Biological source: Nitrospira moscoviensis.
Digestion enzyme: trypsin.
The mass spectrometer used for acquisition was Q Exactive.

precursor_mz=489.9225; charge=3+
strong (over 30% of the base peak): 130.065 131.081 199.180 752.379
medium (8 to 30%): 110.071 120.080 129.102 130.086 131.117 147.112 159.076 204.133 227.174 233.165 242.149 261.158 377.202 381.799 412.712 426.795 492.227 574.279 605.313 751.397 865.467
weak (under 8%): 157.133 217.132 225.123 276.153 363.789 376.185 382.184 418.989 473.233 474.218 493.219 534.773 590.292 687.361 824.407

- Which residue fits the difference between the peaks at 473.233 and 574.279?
  The distance between the peaks is 101.046, which fits the residue mass of threonine (T), 101.048.

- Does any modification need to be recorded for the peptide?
  None.

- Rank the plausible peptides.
  SALQPFHLTGPDGK 0.99

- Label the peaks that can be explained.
  147.112 -> y1; 204.133 -> y2; 473.233 -> y5; 574.279 -> y6; 687.361 -> y7; 412.712 -> y8²⁺; 534.773 -> y10²⁺; 159.076 -> b2; 129.102 -> y1-H2O; 130.086 -> y1-NH3; 590.292 -> y11-NH3²⁺; 131.081 -> a2; 382.184 -> int(PFH); 110.071 -> imm H; 120.080 -> imm F